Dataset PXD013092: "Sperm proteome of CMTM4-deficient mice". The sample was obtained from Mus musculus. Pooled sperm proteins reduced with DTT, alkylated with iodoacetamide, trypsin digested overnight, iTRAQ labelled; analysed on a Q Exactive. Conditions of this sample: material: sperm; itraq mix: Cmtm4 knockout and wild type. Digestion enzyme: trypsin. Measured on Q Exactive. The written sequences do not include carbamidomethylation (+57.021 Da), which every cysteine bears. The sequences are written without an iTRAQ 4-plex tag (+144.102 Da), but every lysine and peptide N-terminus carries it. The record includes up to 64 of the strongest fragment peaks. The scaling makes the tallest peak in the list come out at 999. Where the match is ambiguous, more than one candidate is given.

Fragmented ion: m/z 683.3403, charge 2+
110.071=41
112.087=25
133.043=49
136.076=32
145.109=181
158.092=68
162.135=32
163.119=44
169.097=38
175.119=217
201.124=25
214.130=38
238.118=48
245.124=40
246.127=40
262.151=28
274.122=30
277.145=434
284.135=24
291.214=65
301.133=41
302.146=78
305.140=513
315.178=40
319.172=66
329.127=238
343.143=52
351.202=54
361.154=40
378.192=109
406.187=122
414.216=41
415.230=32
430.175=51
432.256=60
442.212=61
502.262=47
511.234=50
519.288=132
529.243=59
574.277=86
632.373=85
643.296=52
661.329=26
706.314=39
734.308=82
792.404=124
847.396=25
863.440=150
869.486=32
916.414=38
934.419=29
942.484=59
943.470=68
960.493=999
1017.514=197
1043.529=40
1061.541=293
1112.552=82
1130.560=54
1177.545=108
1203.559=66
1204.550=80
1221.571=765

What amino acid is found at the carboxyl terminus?
Arginine (R).

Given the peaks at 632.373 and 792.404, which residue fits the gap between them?
Subtraction gives 160.031, which matches the residue mass of cysteine (C) with carbamidomethylation (160.031).

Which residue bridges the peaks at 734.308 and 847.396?
For a gap of 113.088, the match is leucine or isoleucine (L/I), with residue mass 113.084.

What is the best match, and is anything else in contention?
1. CTPACISLGSR (prob. 99%)

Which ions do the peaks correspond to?
y9 960.493 | b1 305.140 | a1 277.145 | y10 1061.541 | PAC internal 329.127 | y1 175.119 | tag ion 145.109 | y8 863.440 | y5 519.288 | y7 792.404 | b2 406.187 | a2 378.192 | b4 574.277 | y6 632.373 | b5 734.308 | y3-NH3 302.146 | y9-NH3 943.470 | y1-NH3 158.092 | y3 319.172 | PACI internal 442.212 | y4 432.256 | y9-H2O 942.484 | PACIS internal 529.243 | CIS-H2O internal 343.143 | TPAC internal 430.175 | immonium C(cam) 133.043 | y5-NH3 502.262 | CIS internal 361.154 | CI-CO internal 246.127 | y10-H2O 1043.529 | y2-NH3 245.124 | a5 706.314 | PA internal 169.097 | b7-H2O 916.414 | y4-NH3 415.230 | CI internal 274.122 | b7 934.419 | y2 262.151 | b6 847.396 | IS internal 201.124 | immonium R-NH3 112.087

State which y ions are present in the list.
y1, y2, y3, y4, y5, y6, y7, y8, y9 and y10.

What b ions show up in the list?
b1, b2, b4, b5, b6 and b7.

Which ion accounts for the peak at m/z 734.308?
m/z: 734.308 | Ion: b5 | Description: the first 5 residues (CTPAC), charge 1+

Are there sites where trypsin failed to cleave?
Missed cleavages: none.